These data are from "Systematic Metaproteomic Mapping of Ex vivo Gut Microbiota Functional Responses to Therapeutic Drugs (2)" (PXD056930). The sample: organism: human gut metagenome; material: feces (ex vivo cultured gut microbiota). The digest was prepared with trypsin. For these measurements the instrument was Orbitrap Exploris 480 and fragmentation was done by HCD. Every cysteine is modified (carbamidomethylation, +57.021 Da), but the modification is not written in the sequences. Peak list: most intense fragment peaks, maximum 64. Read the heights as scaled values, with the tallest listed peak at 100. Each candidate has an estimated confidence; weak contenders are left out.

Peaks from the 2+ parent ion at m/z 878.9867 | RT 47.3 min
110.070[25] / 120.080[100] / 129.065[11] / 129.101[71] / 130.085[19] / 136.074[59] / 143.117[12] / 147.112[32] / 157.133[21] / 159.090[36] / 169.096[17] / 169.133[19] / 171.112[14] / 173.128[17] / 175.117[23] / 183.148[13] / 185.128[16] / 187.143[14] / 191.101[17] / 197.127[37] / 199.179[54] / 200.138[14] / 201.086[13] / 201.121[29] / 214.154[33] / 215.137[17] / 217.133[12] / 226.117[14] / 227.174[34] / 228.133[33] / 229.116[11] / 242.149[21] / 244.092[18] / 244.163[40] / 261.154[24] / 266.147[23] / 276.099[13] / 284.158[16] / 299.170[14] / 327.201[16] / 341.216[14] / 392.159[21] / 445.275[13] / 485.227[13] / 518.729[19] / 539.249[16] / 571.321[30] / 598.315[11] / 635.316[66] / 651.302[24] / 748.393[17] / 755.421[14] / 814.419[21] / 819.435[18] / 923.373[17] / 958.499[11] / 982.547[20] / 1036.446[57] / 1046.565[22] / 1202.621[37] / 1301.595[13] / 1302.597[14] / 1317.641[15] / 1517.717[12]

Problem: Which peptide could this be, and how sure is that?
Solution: IIAGENINLALPFM[+15.9949]PK
Assignment confidence: 0.99

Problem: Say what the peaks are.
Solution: 147.112 is y1, 244.163 is y2, 635.316 is y5, 748.393 is y6, 819.435 is y7, 1046.565 is y9, 227.174 is b2, 598.315 is b6, 129.101 is y1-H2O, 130.085 is y1-NH3, 327.201 is y3-CH4SO, 571.321 is y5-CH4SO, 199.179 is a2, 299.170 is internal-NLA, 341.216 is internal-INL, 392.159 is internal-PFM[+15.9949], 120.080 is imm. F
Another precursor seems to contribute: QLAEDPFNNWVALNK (2+), giving 242.149 is b2, 261.154 is y2, 445.275 is y4, 958.499 is y8, 1202.621 is y10, 1317.641 is y11, 1517.717 is y13